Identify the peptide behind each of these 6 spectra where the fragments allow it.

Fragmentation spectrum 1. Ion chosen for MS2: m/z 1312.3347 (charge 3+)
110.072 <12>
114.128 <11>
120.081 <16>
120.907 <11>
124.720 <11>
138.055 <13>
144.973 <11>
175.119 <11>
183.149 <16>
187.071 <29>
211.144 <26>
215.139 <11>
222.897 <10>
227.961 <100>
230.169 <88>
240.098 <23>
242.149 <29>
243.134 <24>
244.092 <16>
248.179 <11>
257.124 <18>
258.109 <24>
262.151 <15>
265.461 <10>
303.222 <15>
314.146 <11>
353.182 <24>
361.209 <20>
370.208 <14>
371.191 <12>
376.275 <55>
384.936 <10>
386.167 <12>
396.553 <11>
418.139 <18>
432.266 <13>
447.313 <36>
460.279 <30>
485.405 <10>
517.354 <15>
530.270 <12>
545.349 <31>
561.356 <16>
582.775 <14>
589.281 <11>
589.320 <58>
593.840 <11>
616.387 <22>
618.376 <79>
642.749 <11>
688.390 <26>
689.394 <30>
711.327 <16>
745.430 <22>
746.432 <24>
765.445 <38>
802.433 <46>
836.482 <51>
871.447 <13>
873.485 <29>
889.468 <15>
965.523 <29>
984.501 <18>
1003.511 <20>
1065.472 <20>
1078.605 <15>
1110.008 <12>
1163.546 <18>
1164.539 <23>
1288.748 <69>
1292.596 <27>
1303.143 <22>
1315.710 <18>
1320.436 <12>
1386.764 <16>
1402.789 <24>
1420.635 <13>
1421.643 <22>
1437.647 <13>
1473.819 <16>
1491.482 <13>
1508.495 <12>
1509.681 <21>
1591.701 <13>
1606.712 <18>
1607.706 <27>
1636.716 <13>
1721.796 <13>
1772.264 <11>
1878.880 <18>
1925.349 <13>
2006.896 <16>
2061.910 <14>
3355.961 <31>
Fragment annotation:
- 230.17: intact tag
- 618.38: y4
- 1288.75: y10
- 589.32: b3
- 376.28: y1
- 836.48: y6
- 802.43: b5
- 765.45: y5
- 447.31: y2
- 460.28: b2
- 689.39: b4 13C
- 965.52: y7
- 1607.71: b12
- 1292.60: b9
- 688.39: b4
- 353.18: int(LEQ-H2O)
- 1402.79: y11
- 1164.54: b8 13C
- 1421.64: b10
- 1003.51: b7
- 361.21: b1
- 1163.55: b8
- 120.08: imm. F
- 561.36: y3
- 1473.82: y12
- 1078.61: y8
- 889.47: b6
- 370.21: int(QQL)
- 871.45: b6-H2O
- 371.19: int(LEQ)
- 386.17: int(EQQ)
- 314.15: int(QAN)
Ranked matches:
#1 [+229.1629]-MVEVNSNC[+57.0215]Q[+0.9840]EGELEQQLLQANPILEAFGNAK[+229.1629] via the M+2 peak (prob. 50%)
#2 [+229.1629]-MVEVNSNC[+57.0215]QEGELEQ[+0.9840]QLLQANPILEAFGNAK[+229.1629] via the M+2 peak (prob. 15%)
#3 [+229.1629]-MVEVNSNC[+57.0215]QEGELEQQ[+0.9840]LLQANPILEAFGNAK[+229.1629] via the M+2 peak (prob. 15%)

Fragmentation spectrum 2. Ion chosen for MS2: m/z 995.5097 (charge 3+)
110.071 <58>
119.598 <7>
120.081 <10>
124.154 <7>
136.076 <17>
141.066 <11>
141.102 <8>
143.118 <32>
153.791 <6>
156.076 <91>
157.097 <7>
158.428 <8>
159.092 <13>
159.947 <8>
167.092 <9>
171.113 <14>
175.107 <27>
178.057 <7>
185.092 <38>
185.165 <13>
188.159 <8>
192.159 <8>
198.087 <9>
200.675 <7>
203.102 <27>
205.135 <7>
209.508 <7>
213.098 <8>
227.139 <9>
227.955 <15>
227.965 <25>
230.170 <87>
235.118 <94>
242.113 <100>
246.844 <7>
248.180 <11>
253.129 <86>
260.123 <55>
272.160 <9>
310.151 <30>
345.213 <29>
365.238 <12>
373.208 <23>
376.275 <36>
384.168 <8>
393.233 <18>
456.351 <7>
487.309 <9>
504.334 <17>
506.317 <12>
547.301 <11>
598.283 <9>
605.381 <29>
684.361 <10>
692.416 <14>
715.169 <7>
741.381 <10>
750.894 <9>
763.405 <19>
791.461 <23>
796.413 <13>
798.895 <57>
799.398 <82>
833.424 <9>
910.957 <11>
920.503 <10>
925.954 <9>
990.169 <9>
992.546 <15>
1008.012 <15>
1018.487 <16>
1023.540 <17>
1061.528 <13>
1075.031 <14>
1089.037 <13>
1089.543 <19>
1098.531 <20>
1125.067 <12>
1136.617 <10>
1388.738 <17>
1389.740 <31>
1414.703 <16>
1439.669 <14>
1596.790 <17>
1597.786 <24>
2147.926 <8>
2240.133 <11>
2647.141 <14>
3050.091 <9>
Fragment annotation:
- 230.17: intact tag
- 799.40: b11 2+ 13C
- 798.90: b11 2+
- 376.28: y1
- 605.38: y3
- 1597.79: b11 13C
- 791.46: y4
- 393.23: b1
- 1388.74: y10
- 136.08: imm. Y
- 504.33: y2
- 1596.79: b11
- 692.42: b4
- 159.09: imm. W
- 506.32: b2
- 365.24: a1
- 120.08: imm. F
- 920.50: y5
- 741.38: b10 2+
- 684.36: b9 2+
- 487.31: y2-NH3
Ranked matches:
#1 [+229.1629]-YLSVERN[+0.9840]QFNDPATQAEWTQK[+229.1629] (prob. 65%)
#2 [+229.1629]-YLSVERNQ[+0.9840]FNDPATQAEWTQK[+229.1629] (prob. 30%)
Localization is not certain.

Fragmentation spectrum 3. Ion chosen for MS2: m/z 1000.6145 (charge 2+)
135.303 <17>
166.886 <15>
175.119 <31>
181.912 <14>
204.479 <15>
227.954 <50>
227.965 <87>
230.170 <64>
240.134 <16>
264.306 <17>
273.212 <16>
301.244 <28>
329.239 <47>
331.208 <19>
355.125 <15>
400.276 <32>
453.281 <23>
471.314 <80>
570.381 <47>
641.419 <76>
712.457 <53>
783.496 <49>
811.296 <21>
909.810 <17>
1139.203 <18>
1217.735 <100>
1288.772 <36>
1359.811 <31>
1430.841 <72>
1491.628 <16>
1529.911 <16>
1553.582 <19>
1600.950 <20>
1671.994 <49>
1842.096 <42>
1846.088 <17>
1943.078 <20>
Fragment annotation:
- 1217.74: y13
- 471.31: b3
- 641.42: b5
- 1430.84: y16
- 230.17: intact tag
- 712.46: b6
- 783.50: b7
- 1671.99: y19
- 570.38: b4
- 329.24: b1
- 1288.77: y14
- 400.28: b2
- 175.12: y1
- 1359.81: y15
- 301.24: a1
- 453.28: y4-NH3
- 1600.95: y18
- 240.13: int(AAP)
- 1529.91: y17
Ranked matches:
#1 [+229.1629]-VAAVAAAPAAVVAAPAPVVR (prob. 90%)
Modifications: a TMT 6/10/11-plex tag on the N-terminus
Precursor error: -0.0 ppm
Backbone bonds with an ion: 8 of 19

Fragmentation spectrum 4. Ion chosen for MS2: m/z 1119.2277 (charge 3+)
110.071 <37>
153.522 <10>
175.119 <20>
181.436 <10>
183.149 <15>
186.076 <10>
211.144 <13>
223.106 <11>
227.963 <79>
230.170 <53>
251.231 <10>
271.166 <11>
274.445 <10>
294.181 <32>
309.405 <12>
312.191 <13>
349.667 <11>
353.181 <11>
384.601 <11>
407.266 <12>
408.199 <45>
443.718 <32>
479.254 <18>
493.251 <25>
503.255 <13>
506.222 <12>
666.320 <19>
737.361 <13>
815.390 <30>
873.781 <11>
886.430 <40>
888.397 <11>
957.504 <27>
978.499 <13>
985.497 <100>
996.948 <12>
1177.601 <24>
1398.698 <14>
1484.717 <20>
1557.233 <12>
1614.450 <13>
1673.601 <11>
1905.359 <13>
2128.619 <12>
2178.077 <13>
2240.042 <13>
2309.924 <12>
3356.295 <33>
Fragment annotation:
- 985.50: b7
- 230.17: intact tag
- 408.20: b5 2+
- 886.43: b6
- 110.07: imm. H
- 443.72: b6 2+
- 294.18: int(PLT-H2O)
- 815.39: b5
- 957.50: a7
- 493.25: b7 2+
- 1177.60: y10
- 175.12: y1
- 1484.72: y13
- 666.32: y5
- 183.15: int(PL-CO)
- 978.50: y8
- 503.26: y4
- 737.36: y6
- 2178.08: b18
- 211.14: int(PL)
- 312.19: int(PLT)
Ranked matches:
#1 [+229.1629]-THTMDAVPLTLGQEFSGYAQQLAYAQER via the M+1 peak (prob. 90%)
Modifications: a TMT 6/10/11-plex tag on the N-terminus
Backbone bonds with an ion: 10 of 27

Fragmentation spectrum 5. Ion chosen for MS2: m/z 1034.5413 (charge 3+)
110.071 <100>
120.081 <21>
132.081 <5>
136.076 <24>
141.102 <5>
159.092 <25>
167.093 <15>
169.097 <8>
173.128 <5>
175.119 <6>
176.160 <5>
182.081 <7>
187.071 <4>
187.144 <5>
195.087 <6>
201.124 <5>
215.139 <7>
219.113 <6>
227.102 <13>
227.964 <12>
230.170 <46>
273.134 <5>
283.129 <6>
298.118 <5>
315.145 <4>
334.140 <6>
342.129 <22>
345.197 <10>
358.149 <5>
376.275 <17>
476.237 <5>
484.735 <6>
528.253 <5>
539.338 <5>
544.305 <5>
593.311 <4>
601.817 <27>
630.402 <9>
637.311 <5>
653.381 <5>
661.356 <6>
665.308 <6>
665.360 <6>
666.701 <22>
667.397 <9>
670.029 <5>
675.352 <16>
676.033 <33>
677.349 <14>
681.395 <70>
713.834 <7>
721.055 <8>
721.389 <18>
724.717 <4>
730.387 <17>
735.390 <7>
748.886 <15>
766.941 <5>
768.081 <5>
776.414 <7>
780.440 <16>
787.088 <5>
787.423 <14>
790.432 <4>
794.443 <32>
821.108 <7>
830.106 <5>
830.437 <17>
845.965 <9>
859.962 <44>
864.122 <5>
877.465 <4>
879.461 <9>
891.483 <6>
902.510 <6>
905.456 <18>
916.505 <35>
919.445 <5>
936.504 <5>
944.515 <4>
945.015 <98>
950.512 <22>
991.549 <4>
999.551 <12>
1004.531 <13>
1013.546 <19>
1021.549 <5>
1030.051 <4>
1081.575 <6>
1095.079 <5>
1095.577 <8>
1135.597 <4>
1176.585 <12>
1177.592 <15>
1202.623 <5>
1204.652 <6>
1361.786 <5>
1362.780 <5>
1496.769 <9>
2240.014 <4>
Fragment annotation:
- 110.07: imm. H
- 945.02: b13 2+
- 681.40: b8 2+
- 230.17: intact tag
- 859.96: b11 2+
- 916.51: b12 2+
- 794.44: b10 2+
- 136.08: imm. Y
- 120.08: imm. F
- 1013.55: b14 2+
- 905.46: b6
- 167.09: int(GH-CO)
- 677.35: b4
- 227.10: int(PE)
- 1004.53: b7
- 345.20: b1
- 1095.58: b15 2+ 13C
- 182.08: y1
- 776.41: b5
- 215.14: int(LT)
- 195.09: int(GH)
- 334.14: int(GEF)
- 283.13: y2
- 219.11: int(FA)
- 665.31: int(PEMIGH)
- 187.14: int(LT-CO)
- 936.50: b13-NH3 2+
- 358.15: int(GHY)
- 1095.08: b15 2+
- 1362.78: b8 13C
- 1361.79: b8
- 187.07: int(GE)
- 877.47: a6
Ranked matches:
#1 [+229.1629]-DFGQVEVK[+229.1629]PEMIGHYLGEFALTY (prob. 99%)
Modifications: a TMT 6/10/11-plex tag on the N-terminus and a TMT 6/10/11-plex tag on K8
Precursor error: +1.1 ppm
Backbone bonds with an ion: 14 of 22

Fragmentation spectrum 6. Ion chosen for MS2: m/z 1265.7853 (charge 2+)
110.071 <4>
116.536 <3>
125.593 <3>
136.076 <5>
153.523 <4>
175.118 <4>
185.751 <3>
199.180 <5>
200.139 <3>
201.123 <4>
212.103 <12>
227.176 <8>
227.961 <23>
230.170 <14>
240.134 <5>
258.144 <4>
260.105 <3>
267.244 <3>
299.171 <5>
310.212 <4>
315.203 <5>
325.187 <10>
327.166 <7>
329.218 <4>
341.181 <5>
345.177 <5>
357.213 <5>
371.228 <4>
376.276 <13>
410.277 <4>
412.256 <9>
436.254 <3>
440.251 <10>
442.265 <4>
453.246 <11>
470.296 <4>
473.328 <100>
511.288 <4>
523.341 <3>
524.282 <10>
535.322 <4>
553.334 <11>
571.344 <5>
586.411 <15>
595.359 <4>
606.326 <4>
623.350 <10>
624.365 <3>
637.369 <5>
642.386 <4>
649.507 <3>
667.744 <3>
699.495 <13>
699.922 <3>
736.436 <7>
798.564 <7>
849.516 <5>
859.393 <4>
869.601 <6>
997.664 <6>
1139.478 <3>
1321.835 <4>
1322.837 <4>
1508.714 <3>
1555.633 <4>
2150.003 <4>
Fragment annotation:
- 473.33: y2
- 586.41: y3
- 230.17: intact tag
- 699.50: y4
- 376.28: y1
- 212.10: int(PN)
- 453.25: int(PNIQ)
- 553.33: b6-H2O
- 623.35: int(PNIQAV)
- 325.19: int(LPN)
- 524.28: int(PNIQA)
- 412.26: int(IQAV)
- 227.18: b2
- 798.56: y5
- 997.66: y7
- 869.60: y6
- 357.21: int(LSGV)
- 345.18: int(SGVT)
- 240.13: int(LSG-H2O)
- 571.34: b6
- 299.17: int(QAV)
- 199.18: a2
- 258.14: int(LSG)
- 470.30: b5
- 371.23: b4
- 310.21: int(VLP)
- 1322.84: y10 13C
- 201.12: int(LS)
- 1321.84: y10
Ranked matches:
#1 LLSGVTIAQGGVLPNIQAVLLPK[+229.1629] (prob. 98%)
Modifications: a TMT 6/10/11-plex tag on K23
Precursor error: +3.9 ppm
Backbone bonds with an ion: 12 of 22

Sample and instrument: Origin (species): Drosophila melanogaster. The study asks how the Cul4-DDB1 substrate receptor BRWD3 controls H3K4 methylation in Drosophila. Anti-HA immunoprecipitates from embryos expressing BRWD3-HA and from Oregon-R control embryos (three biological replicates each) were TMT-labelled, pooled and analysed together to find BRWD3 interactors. Sample conditions: material: embryos; time: 18-24 h after egg laying; extract: anti-HA immunoprecipitation; mixed conditions: BRWD3-HA IP and Oregon-R control IP, 3 replicates each. Enzyme used for proteolysis: trypsin. Data were collected with HCD fragmentation on Orbitrap Fusion.